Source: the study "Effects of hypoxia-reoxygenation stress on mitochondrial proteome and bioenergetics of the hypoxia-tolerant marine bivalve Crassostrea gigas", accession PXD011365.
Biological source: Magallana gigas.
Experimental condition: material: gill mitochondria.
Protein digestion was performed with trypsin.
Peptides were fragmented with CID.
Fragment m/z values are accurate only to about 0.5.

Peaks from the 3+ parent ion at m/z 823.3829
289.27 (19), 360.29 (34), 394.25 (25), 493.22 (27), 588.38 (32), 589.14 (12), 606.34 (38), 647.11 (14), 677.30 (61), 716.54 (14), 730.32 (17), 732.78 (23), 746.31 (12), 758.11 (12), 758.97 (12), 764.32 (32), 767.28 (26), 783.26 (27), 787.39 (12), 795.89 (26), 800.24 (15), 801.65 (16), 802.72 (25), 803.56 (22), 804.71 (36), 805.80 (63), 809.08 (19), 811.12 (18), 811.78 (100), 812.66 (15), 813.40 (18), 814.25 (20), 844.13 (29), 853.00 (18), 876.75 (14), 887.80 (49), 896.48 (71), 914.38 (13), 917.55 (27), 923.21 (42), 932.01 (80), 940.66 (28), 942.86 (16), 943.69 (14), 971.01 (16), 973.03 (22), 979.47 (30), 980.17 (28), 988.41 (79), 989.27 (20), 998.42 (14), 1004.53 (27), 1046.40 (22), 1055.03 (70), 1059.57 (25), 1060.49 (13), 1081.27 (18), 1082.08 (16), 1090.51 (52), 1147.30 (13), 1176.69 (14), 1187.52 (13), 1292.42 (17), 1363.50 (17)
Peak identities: 289.27: y2, 360.29: y3, 588.38: y5, 716.54: y6, 917.55: y8, 1004.53: y9, 1176.69: y11, 795.89: y16^2+, 853.00: y17^2+, 896.48: y18^2+, 932.01: y19^2+, 988.41: y20^2+, 394.25: b3, 493.22: b4, 606.34: b5, 677.30: b6, 764.32: b7, 647.11: b13^2+, 732.78: b15^2+, 998.42: b20^2+, 1055.03: b21^2+, 1090.51: b22^2+, 844.13: y17-18^2+, 746.31: b7-18
ID: DYDVLASNSANAAATSNSQDIANR (99%)
Modified residues: none | Measured neutral mass: 2467.127 Da